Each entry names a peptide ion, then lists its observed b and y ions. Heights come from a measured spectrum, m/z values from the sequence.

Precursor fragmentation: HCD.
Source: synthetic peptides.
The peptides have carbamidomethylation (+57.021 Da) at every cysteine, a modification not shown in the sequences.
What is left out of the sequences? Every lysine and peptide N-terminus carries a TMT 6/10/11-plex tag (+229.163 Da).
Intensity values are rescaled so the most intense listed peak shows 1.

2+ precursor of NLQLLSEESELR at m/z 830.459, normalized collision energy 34
-----
175.119 <0.590> y1+
288.203 <1.000> y2+
344.213 <0.810> b1+
417.246 <0.050> y3+
457.297 <0.460> b2+
504.278 <0.400> y4+
585.356 <0.680> b3+
633.320 <0.270> y5+
698.440 <0.540> b4+
762.363 <0.080> y6+
811.524 <0.480> b5+
849.395 <0.300> y7+
898.556 <0.140> b6+
962.479 <0.270> y8+
1027.599 <0.150> b7+
1075.563 <0.280> y9+
1156.641 <0.190> b8+
1203.622 <0.290> y10+
1243.673 <0.070> b9+
1316.706 <0.240> y11+
1372.716 <0.210> b10+
1485.800 <0.090> b11+
-----

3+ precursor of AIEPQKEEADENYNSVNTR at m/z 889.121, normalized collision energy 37
-----
175.119 <0.323> y1+
276.167 <0.065> y2+
301.207 <0.742> b1+
390.210 <0.129> y3+
414.291 <0.484> b2+
489.278 <0.065> y4+
543.334 <1.000> b3+
563.355 <0.226> b6++
576.310 <0.129> y5+
627.877 <0.226> b7++
640.387 <0.032> b4+
690.353 <0.129> y6+
692.398 <0.355> b8++
727.916 <0.161> b9++
768.445 <0.097> b5+
785.430 <0.548> b10++
849.951 <0.226> b11++
853.416 <0.161> y7+
906.973 <0.387> b12++
949.458 <0.129> y14++
967.459 <0.226> y8+
988.504 <0.129> b13++
1045.526 <0.129> b14++
1062.014 <0.742> y16++
1089.042 <0.097> b15++
1096.502 <0.581> y9+
1126.535 <0.129> y17++
1138.576 <0.065> b16++
1183.077 <0.129> y18++
1211.529 <0.129> y10+
1246.121 <0.226> b18++
1282.566 <0.226> y11+
1411.608 <0.161> y12+
1540.651 <0.161> y13+
-----

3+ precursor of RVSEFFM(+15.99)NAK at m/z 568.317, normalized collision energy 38
-----
193.639 <0.090> b1++
243.174 <0.010> b2++
281.182 <0.030> y3++
286.690 <0.070> b3++
351.211 <0.780> b4++
354.699 <0.040> y4++
376.276 <0.920> y1+
386.271 <0.080> b1+
424.745 <0.620> b5++
447.313 <0.830> y2+
498.279 <0.800> b6++
561.356 <1.000> y3+
571.797 <0.230> b7++
628.818 <0.090> b8++
664.337 <0.030> b9++
701.414 <0.310> b4+
708.391 <0.110> y4+
848.483 <0.300> b5+
855.460 <0.020> y5+
995.551 <0.160> b6+
1142.587 <0.020> b7+
1327.667 <0.010> b9+
-----